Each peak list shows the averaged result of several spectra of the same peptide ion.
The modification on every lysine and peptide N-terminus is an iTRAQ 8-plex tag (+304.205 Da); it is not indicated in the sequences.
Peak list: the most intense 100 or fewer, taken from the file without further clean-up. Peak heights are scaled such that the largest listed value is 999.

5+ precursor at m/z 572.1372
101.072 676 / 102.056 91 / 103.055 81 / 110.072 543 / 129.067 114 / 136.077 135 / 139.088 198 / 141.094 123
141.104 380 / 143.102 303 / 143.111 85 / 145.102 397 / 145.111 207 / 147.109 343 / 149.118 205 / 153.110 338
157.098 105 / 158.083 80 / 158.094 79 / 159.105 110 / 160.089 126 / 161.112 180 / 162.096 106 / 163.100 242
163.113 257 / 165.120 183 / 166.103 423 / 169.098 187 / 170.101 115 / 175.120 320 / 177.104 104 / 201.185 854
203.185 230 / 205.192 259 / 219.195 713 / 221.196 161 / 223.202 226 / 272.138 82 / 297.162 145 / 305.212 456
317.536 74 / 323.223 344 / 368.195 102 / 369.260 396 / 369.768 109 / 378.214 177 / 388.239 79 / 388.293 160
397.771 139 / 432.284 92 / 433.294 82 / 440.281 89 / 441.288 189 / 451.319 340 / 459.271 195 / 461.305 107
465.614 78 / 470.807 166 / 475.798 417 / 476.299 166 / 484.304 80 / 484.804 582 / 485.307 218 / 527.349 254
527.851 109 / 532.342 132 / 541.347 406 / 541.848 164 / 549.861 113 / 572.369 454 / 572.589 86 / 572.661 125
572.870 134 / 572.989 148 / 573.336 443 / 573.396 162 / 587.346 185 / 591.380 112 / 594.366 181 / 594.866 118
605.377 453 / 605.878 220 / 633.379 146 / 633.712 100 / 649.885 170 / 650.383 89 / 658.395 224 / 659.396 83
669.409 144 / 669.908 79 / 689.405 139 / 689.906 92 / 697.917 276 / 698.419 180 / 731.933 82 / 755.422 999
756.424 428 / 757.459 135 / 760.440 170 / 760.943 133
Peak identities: y(1) (175.120), y(3) (388.239), y(4) (459.271), y(7) (755.422), y(7)++ (378.214), y(8)++ (594.366), y(9)++ (658.395), y(10)++ (731.933), y(11)++ (760.440), b(1)++ (369.260), b(2)++ (397.771), b(3)++ (441.288), b(4)++ (484.804), b(5)++ (541.347), b(6)++ (605.377), b(7)++ (669.409), b(8)++ (697.917), b(13)+++ (757.459), y(1)-NH3 (158.094), y(2)-NH3 (272.138), y(9)-NH3++ (649.885), b(3)-H2O++ (432.284), b(4)-H2O++ (475.798), b(5)-H2O++ (532.342), b(8)-NH3++ (689.405), internal PAQ (297.162), internal PAQA (368.195), Imm-Q (101.072), whole tag (305.212), b(1)++ isotope (369.768), b(4)-H2O++ isotope (476.299), b(4)++ isotope (485.307), b(5)++ isotope (541.848), y(8)++ isotope (594.866), b(6)++ isotope (605.878), y(9)-NH3++ isotope (650.383), b(7)++ isotope (669.908), b(8)-NH3++ isotope (689.906), b(8)++ isotope (698.419), y(7) isotope (756.424), y(11)++ isotope (760.943)
Peptide: KGSSLQQGFQKPAQAVNR [99%]
Elemental formula: C104[13C]21H210N37[15N]3O35
Backbone bonds with an ion: 15 of 17
Protein match: Translation initiation factor IF-2 (infB, P0A705)
Residues: 291-308
Protein's organism: Escherichia coli

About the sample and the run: organism=Escherichia coli. The spectra were recorded with HCD fragmentation.